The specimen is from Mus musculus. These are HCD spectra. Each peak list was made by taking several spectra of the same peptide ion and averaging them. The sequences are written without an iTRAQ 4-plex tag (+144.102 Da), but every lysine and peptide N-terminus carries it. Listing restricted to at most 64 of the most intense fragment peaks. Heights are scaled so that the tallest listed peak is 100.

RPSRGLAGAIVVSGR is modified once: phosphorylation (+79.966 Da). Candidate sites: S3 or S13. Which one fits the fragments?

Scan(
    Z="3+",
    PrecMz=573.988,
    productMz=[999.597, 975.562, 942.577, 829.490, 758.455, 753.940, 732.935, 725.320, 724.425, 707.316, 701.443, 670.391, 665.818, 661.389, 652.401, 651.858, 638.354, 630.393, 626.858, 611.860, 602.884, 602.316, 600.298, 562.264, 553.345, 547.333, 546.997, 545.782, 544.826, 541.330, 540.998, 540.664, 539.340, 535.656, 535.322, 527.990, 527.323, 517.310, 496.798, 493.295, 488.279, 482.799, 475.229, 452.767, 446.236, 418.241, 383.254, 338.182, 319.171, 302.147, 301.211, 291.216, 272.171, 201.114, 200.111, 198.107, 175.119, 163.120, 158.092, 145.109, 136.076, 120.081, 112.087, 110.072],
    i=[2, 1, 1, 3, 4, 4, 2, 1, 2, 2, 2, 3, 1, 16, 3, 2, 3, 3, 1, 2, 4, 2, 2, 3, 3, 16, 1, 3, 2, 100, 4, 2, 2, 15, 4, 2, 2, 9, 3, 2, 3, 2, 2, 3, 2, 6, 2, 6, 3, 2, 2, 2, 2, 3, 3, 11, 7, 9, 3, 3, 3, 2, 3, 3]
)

y4 at 418.241, y5 at 517.310 and y8 at 758.455 can be matched with the modification on S3, but not with it on S13. The modification sits at S3, so the peptide is RPS[+79.9663]RGLAGAIVVSGR.

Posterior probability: 99%
Fragment ions: 112.087 = Imm-R-NH3 | 145.109 = whole tag | 158.092 = y1-NH3 | 175.119 = y1 | 201.114 = y4-NH3^2 | 301.211 = b1 | 302.147 = y3-NH3 | 319.171 = y3 | 418.241 = y4 | 446.236 = b6^2 | 496.798 = b9-H3PO4^2 | 517.310 = y5 | 541.330 = p-H3PO4^3 | 545.782 = b9^2 | 553.345 = b10-H3PO4^2 | 602.316 = b10^2 | 602.884 = b11-H3PO4^2 | 630.393 = y6 | 651.858 = b11^2 | 652.401 = b12-H3PO4^2 | 661.389 = y14-H3PO4^2 | 701.443 = y7 | 724.425 = b14-H3PO4^2 | 758.455 = y8 | 829.490 = y9 | 942.577 = y10 | 999.597 = y11